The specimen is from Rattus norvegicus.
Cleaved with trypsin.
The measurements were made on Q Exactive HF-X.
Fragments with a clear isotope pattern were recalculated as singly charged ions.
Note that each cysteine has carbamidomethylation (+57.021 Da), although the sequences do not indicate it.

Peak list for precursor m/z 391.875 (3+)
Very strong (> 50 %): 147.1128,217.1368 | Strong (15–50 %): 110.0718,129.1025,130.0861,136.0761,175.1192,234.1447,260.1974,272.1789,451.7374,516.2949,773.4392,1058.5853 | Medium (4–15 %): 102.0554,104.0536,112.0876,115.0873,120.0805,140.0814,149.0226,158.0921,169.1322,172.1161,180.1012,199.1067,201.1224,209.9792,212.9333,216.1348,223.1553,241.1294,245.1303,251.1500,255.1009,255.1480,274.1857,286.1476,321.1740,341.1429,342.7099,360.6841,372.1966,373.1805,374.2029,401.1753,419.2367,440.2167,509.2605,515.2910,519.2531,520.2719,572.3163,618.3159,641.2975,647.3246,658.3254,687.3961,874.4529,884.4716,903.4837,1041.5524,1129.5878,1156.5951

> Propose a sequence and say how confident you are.
DRETRPFPR, 99%

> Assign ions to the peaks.
175.12 is y1 | 419.24 is y3 | 516.29 is y4 | 773.44 is y6 | 451.74 is y7^2+ | 1058.59 is y8 | 401.18 is b3 | 658.33 is b5 | 158.09 is y1-NH3 | 255.15 is y2-NH3 | 884.47 is y7-H2O | 1041.55 is y8-NH3 | 641.30 is b5-NH3 | 373.18 is a3 | 102.06 is immonium E | 112.09 is immonium R-NH3 | 120.08 is immonium F

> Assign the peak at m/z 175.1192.
The m/z 175.1192 peak is y1, meaning the last residue (R), charge 1+.